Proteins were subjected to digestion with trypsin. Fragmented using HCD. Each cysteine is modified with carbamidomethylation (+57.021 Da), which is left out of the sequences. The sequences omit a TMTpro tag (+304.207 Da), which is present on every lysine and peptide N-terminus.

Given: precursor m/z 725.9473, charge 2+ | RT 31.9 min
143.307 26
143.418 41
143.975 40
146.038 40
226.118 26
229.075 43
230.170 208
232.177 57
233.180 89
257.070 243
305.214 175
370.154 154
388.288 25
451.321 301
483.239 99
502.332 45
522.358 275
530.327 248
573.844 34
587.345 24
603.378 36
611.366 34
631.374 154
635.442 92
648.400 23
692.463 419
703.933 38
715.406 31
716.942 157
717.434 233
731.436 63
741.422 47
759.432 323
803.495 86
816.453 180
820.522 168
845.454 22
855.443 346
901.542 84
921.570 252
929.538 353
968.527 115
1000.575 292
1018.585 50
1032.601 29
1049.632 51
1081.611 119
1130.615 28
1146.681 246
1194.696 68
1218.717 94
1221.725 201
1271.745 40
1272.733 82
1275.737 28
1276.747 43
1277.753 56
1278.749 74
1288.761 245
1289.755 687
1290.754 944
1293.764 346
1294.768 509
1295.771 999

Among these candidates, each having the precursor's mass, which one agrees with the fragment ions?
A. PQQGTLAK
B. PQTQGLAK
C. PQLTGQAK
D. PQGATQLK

Candidate B: PQTQGLAK. Matches (b and y ions) = 10 for A, 13 for B, 7 for C and 8 for D.

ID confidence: 0.99
Peak assignments: cleaved tag 305.214; y1 451.321; a2 502.332; y2 522.358; b2 530.327; a3 603.378; b3 631.374; y3 635.442; y4 692.463; precursor-H2O²⁺ 716.942; precursor-NH3²⁺ 717.434; a4 731.436; b4-H2O 741.422; b4 759.432; y5-NH3 803.495; b5 816.453; y5 820.522; a6 901.542; y6 921.570; b6 929.538; b7 1000.575; y7-NH3 1032.601; y7 1049.632